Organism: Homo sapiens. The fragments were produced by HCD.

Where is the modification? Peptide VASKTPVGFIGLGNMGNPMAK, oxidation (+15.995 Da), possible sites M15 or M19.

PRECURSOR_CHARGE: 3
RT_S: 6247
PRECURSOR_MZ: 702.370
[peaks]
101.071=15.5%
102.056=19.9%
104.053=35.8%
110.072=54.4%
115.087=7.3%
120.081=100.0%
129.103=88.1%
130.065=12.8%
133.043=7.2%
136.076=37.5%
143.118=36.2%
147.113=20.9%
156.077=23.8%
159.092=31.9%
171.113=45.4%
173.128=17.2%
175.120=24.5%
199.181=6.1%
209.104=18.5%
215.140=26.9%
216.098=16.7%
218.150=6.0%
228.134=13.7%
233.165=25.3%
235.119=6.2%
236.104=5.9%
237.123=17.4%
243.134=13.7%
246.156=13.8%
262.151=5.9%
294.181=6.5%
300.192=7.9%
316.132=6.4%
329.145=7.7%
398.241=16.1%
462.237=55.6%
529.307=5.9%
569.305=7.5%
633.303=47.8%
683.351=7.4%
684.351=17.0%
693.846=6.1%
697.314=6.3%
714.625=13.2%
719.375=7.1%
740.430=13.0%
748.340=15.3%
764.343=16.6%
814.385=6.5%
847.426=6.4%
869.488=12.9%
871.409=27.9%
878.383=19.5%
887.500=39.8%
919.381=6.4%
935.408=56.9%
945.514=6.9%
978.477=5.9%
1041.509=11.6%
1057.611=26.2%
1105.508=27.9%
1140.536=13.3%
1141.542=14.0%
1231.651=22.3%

Result: site M19, VASKTPVGFIGLGNMGNPM[Oxidation]AK. The modification must be on M19, not on M15, to fit y4+ at 462.237 and y6+ at 633.303.

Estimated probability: 0.99
Labelled peaks: 104.05 [M immonium] | 120.08 [F immonium] | 129.10 [y1-H2O+] | 143.12 [a2+] | 147.11 [y1+] | 171.11 [b2+] | 218.15 [y2+] | 228.13 [int GLG] | 316.13 [int PM[Oxidation]A] | 398.24 [y4-CH4SO+] | 462.24 [y4+] | 529.31 [b11++] | 569.31 [y6-CH4SO+] | 633.30 [y6+] | 740.43 [b8+] | 764.34 [y7+] | 814.39 [y8-CH4SO+] | 869.49 [b9-H2O+] | 871.41 [y9-CH4SO+] | 878.38 [y8+] | 887.50 [b9+] | 935.41 [y9+] | 1041.51 [y11-CH4SO+] | 1057.61 [b11+] | 1105.51 [y11+]